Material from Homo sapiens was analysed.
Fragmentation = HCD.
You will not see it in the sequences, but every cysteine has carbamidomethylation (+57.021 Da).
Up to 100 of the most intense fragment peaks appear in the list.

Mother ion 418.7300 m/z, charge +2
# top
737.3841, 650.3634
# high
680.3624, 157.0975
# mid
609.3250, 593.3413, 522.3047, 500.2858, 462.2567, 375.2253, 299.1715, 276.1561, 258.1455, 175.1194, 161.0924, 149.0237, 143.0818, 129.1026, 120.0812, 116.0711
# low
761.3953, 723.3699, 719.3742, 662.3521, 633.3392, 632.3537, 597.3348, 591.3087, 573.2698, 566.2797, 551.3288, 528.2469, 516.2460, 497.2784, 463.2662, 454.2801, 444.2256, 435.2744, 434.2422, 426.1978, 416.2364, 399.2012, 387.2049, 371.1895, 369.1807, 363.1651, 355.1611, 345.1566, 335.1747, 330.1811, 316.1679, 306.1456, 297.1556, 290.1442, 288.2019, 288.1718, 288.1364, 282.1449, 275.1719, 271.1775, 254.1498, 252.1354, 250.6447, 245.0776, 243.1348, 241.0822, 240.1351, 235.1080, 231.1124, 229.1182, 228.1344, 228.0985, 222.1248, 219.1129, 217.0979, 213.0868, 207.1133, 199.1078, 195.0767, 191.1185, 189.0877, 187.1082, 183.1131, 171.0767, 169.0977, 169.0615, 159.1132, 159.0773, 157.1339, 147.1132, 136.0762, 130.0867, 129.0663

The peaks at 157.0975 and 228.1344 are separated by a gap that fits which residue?
Difference 71.0369, in line with alanine (A) (residue mass 71.0371).

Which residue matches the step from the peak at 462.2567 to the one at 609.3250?
It works out to 147.0683, which fits phenylalanine (F) (residue mass 147.0684).

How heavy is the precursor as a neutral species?
The expression (m/z − 1.00728) × 2 evaluates to 835.445 Da.

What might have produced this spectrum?
VGAFSVEK 0.99

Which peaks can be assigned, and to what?
| m/z | ion |
|---|---|
| 120.0812 | imm F |
| 129.0663 | internal GA |
| 129.1026 | a2 |
| 130.0867 | y1-NH3 |
| 147.1132 | y1 |
| 157.0975 | b2 |
| 159.1132 | internal SV-CO |
| 169.0977 | internal SV-H2O |
| 187.1082 | internal SV |
| 191.1185 | internal AF-CO |
| 207.1133 | internal FS-CO |
| 217.0979 | internal FS-H2O |
| 219.1129 | internal AF |
| 228.1344 | b3 |
| 229.1182 | internal VE |
| 235.1080 | internal FS |
| 258.1455 | y2-H2O |
| 276.1561 | y2 |
| 288.1364 | internal AFS-H2O |
| 306.1456 | internal AFS |
| 363.1651 | internal GAFS |
| 375.2253 | y3 |
| 444.2256 | b5-H2O |
| 462.2567 | y4 |
| 591.3087 | y5-H2O |
| 609.3250 | y5 |
| 662.3521 | y6-H2O |
| 680.3624 | y6 |
| 719.3742 | y7-H2O |
| 737.3841 | y7 |

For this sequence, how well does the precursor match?
Error +1.8 ppm vs. calculated m/z 418.7293.

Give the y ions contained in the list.
y1, y2, y3, y4, y5, y6 and y7.